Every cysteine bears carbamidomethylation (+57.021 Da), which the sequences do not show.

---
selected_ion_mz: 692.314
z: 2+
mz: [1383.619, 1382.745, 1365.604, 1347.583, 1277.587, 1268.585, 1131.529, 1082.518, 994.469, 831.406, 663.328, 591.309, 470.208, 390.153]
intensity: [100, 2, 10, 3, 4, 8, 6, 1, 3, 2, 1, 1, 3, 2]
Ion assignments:
mz,ion
470.208,y3 +YCK
831.406,y5 +FK(hib)
994.469,y6 +Y
1131.529,y7 +H
1268.585,y8 +H
390.153,b3 +DHH
1383.619,precursor
Rank 1: DHHYFK(hib)YCK (confidence 85%)
Modified residues: hydroxyisobutyrylation on K6
Calculated mass: 1382.6078 Da
Intensity explained: 85%
Bonds covered: 5 of 8
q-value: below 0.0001
Protein match: COP9 signalosome complex subunit 5 (Cops5, O35864)
Organism: Mus musculus
Observed mass: 1382.613 Da

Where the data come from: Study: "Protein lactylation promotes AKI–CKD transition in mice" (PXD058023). The sample analysed here came from Mus musculus. Recorded for this sample: material: kidney. Digestion: trypsin. The experiment used timsTOF Pro as its mass spectrometer. Peaks come from MaxQuant's processed lists, in which most multiply charged fragments are given as 1+.